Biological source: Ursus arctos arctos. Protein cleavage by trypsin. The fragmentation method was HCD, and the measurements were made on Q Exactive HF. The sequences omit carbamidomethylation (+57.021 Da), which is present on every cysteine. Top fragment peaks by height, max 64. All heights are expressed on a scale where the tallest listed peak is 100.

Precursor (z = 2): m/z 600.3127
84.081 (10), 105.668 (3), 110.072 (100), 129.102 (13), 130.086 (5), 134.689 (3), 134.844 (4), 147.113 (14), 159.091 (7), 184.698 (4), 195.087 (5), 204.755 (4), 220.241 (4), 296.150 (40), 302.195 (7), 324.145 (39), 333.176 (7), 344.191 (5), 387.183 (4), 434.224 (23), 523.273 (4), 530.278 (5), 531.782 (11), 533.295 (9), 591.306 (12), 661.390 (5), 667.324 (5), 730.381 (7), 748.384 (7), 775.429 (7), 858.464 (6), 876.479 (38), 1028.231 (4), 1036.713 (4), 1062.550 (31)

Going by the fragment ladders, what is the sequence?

The precursor sits at m/z 600.3127 with charge 2+, so the neutral mass is 1198.611 Da.

y series, read from the C-terminus, starting from water plus a proton (19.018):
y1 147.113: +128.095 = K
y? 333.176: +186.063 = possibly W, or A + D, or E + G (order not shown)
y? 434.224: +101.048 = T
y? 533.295: +99.071 = V
y? 661.390: +128.095 = K
y? 775.429: +114.039 = N
y? 876.479: +101.050 = T
y? 1062.550: +186.071 = W
Final y -> MH+: 137.07 = H

b-ion ladder, read starting at the N-terminus, from a single proton (1.007):
b2 324.145: +323.138 = possibly H + W (order not shown)
b? 667.324: +343.179 = an open gap

Sequence with mass gaps: HWTNKVT{186.063}K.

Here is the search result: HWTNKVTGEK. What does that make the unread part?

GE weighs 186.064, for the gap of 186.063.
Peptide mass: 1198.609 Da (calculated).

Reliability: confident
Fragment matches:
imm(K-NH3)	84.081
imm(H)	110.072
y1-H2O	129.102
y1-NH3	130.086
y1	147.113
imm(W)	159.091
a2	296.150
b2	324.145
y3	333.176
int. TNK	344.191
y4	434.224
y9-NH3 2+	523.273
y9 2+	531.782
y5	533.295
precursor-H2O 2+	591.306
y6	661.390
b5	667.324
b6-H2O	748.384
y7	775.429
y8-H2O	858.464
y8	876.479
y9	1062.550